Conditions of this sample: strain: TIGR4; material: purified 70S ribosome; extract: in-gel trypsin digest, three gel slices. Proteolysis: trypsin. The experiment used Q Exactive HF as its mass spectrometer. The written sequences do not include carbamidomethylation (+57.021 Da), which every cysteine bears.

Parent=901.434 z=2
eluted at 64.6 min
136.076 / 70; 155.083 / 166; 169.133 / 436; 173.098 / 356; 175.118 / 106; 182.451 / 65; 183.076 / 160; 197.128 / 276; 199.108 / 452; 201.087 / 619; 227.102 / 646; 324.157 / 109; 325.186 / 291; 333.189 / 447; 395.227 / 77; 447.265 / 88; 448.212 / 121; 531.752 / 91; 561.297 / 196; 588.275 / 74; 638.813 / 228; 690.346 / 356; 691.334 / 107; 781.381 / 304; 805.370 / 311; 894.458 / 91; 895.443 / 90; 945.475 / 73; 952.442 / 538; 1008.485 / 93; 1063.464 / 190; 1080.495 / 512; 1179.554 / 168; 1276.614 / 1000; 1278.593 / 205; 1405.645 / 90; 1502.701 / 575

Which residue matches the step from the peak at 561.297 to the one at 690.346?
Peak-to-peak difference 129.049; matches glutamate (E), residue mass 129.043.

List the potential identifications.
1) EAVPEPVQFDEIDASR | very strong

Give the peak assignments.
169.133 is int. VP-CO | 175.118 is y1 | 183.076 is b2-H2O | 197.128 is int. VP | 199.108 is int. PE-CO | 201.087 is b2 | 227.102 is int. PE | 324.157 is int. PEP | 325.186 is int. PVQ | 333.189 is y3 | 448.212 is y4 | 531.752 is y9-H2O^2+ | 561.297 is y5 | 638.813 is y11^2+ | 690.346 is y6 | 805.370 is y7 | 952.442 is y8 | 1063.464 is y9-NH3 | 1080.495 is y9 | 1179.554 is y10 | 1276.614 is y11 | 1405.645 is y12 | 1502.701 is y13

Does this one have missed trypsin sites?
None.

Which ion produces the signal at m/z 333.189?
For m/z 333.189, the assignment is y3: the last 3 residues (ASR), charge 1+.

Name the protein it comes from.
Nucleoid-associated bacterial family protein (SP_1025, A0A0H2UPT0), residues 266 to 281.